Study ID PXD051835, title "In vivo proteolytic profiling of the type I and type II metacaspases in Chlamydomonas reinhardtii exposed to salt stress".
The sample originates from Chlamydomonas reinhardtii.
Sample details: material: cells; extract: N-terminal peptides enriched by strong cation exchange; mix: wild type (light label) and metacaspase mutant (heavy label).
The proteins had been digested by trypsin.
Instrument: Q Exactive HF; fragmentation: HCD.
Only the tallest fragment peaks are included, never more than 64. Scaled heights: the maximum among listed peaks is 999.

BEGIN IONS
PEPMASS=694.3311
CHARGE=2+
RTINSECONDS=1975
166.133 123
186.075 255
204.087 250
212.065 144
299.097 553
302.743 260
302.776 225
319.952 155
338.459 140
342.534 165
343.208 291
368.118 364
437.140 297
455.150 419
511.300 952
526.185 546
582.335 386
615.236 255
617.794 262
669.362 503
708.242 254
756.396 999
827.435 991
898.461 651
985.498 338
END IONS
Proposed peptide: GNGSSSAASSAPAPAR
Chance of being right: 99%
Chemical formula: C54H90N20O23
Intensity explained: 62%
Backbone bonds with an ion: 8 of 15
Peptide ends: one end was not made by the enzyme
Peak labels: 212.065: b(3)-NH3 | 299.097: b(4)-NH3 | 343.208: y(3) | 511.300: y(5) | 582.335: y(6) | 615.236: b(8)-NH3 | 669.362: y(7) | 756.396: y(8) | 827.435: y(9) | 898.461: y(10) | 985.498: y(11)